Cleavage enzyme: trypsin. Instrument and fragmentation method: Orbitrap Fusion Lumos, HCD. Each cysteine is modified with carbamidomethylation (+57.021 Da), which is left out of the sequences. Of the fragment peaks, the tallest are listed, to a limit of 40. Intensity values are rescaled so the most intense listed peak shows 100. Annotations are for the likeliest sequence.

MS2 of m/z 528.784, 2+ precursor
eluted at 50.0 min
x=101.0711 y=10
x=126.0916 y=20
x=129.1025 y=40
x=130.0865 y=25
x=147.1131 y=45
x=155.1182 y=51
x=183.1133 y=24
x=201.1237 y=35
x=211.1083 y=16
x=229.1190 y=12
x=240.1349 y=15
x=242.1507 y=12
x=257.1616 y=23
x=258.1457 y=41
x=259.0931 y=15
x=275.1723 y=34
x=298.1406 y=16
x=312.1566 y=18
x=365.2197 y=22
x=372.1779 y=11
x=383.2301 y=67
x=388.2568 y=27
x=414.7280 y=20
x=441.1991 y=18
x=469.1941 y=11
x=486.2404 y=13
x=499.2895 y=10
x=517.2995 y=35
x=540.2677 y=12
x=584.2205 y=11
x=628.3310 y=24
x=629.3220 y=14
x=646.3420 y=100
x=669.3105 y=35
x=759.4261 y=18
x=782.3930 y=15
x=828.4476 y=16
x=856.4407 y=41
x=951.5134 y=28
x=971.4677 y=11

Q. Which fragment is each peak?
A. 147.1131 y1, 275.1723 y2, 388.2568 y3, 517.2995 y4, 312.1566 b3, 540.2677 b5, 669.3105 b6, 782.3930 b7, 129.1025 y1-H2O, 130.0865 y1-NH3, 257.1616 y2-H2O, 258.1457 y2-NH3, 499.2895 y4-H2O, 101.0711 imm(Q)

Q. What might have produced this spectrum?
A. [Gln->pyro-Glu]-QSLIDELQK
Assignment confidence: confident

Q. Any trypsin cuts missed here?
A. Missed cleavages: none.

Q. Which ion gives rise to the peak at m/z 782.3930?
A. The ion at m/z 782.3930 is b7, corresponding to the first 7 residues (QSLIDEL), charge 1+.

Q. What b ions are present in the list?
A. b3, b5, b6 and b7.